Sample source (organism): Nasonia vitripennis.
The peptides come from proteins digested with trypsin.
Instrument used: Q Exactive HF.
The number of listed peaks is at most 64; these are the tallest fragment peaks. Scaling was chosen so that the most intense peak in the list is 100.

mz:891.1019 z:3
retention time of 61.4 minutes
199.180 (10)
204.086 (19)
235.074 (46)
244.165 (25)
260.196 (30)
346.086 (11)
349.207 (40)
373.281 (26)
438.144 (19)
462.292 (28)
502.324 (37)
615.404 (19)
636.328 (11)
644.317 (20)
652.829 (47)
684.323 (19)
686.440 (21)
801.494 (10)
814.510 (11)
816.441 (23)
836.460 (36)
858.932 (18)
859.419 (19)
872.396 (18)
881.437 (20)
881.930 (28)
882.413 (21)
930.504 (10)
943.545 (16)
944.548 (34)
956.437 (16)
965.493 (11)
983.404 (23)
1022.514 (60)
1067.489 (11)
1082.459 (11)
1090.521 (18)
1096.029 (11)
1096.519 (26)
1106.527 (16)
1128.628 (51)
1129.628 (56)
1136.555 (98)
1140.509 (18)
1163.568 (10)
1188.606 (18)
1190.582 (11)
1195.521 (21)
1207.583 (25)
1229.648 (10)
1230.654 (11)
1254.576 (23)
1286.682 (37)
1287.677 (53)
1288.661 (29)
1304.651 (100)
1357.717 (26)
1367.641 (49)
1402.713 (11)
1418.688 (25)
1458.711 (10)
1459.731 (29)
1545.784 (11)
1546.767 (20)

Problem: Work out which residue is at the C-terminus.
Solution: K, lysine.

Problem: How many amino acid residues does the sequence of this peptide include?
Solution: It has 23 residues.

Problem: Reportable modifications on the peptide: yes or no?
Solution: Yes (carbamidomethylation on C9 and carbamidomethylation on C18).

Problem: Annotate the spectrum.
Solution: 349.207 y_3 | 462.292 y_4 | 836.460 y_7 | 965.493 y_8 | 1022.514 y_9 | 1136.555 y_10 | 1207.583 y_11 | 1304.651 y_12 | 652.829 y_12^2+ | 1418.688 y_13 | 930.504 b_8 | 1090.521 b_9 | 1367.641 b_11 | 684.323 b_11^2+ | 1190.582 y_11-17 | 644.317 y_12-17^2+ | 1254.576 b_22-17^2+ | 438.144 internal NC(+57.02)Y

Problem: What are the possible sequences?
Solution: IKQEFGINC(+57.02)YNPANGETC(+57.02)IITTK (firm)

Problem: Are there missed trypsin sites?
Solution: 1, C-terminal to K2.

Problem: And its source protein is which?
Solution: Integrator complex subunit 11 (100115203, A0A7M7GFM2), residues 427 to 449.

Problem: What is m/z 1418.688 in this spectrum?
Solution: The identity of the m/z 1418.688 peak is y_13: the last 13 residues (NPANGETCIITTK), charge 1+.

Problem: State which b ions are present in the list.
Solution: b8, b9 and b11.